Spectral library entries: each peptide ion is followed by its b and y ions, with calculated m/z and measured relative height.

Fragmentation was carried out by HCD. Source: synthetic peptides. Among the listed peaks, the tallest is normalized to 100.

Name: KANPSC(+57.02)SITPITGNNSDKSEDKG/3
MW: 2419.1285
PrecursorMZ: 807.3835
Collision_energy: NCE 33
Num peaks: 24
204.1343 32 y2
314.1823 40 b3
319.1612 30 y3
480.2344 87 b9++
528.7607 30 b10++
535.2358 32 y5
547.2415 15 y10++
575.7522 21 y11++
626.2760 47 y12++
658.2977 19 b6
663.3308 26 y6
731.3444 89 y14++
745.3298 57 b7
778.3577 21 y7
781.8683 26 y15++
858.4138 64 b8
865.3898 21 y8
943.4573 17 b18++
959.4615 100 b9
979.4327 17 y9
1093.4756 17 y10
1150.4971 36 y11
1251.5448 36 y12
1461.6816 15 y14

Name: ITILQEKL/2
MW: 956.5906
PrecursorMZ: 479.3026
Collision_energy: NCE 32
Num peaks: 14
132.1019 12 y1
215.1390 89 b2
260.1969 49 y2
315.6947 3 y5++
328.2231 12 b3
372.2367 5 y6++
389.2395 38 y3
441.3072 2 b4
517.2980 44 y4
630.3821 100 y5
698.4083 1 b6
743.4662 95 y6
826.5033 8 b7
844.5139 90 y7

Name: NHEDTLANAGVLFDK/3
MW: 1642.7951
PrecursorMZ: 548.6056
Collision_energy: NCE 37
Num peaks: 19
147.1128 35 y1
252.1091 63 b2
262.1397 67 y2
355.6588 3 b6++
381.1517 26 b3
409.2082 88 y3
483.7174 4 b9++
496.1786 37 b4
522.2922 84 y4
597.2263 100 b5
621.3607 22 y5
678.3821 81 y6
710.3104 59 b6
749.4192 34 y7
781.3475 42 b7
863.4622 27 y8
895.3904 16 b8
934.4993 11 y9
1023.4490 4 b10